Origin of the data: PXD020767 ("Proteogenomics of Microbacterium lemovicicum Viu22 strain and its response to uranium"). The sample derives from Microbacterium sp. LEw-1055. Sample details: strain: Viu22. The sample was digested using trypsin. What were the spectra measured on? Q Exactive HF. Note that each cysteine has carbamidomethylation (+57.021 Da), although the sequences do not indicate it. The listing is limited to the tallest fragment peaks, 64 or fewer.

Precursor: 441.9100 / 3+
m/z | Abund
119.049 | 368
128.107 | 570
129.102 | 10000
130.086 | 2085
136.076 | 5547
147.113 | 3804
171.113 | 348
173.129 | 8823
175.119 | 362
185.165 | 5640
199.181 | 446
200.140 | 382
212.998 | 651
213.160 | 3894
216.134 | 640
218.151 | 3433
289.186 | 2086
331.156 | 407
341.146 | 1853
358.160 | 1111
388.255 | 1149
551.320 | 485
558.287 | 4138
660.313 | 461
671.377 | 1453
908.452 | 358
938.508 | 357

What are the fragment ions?
147.11 = y1+, 218.15 = y2+, 289.19 = y3+, 388.26 = y4+, 551.32 = y5+, 660.31 = b6+, 129.10 = y1-H2O+, 130.09 = y1-NH3+, 200.14 = y2-H2O+, 173.13 = a2+, 171.11 = int VA, 216.13 = int SK, 358.16 = int DEL, 136.08 = immonium Y

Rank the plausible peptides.
SLSKDELYVAAK (confident, 99%)

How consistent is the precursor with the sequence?
m/z (calc) = 441.9100; error = 0.0 ppm.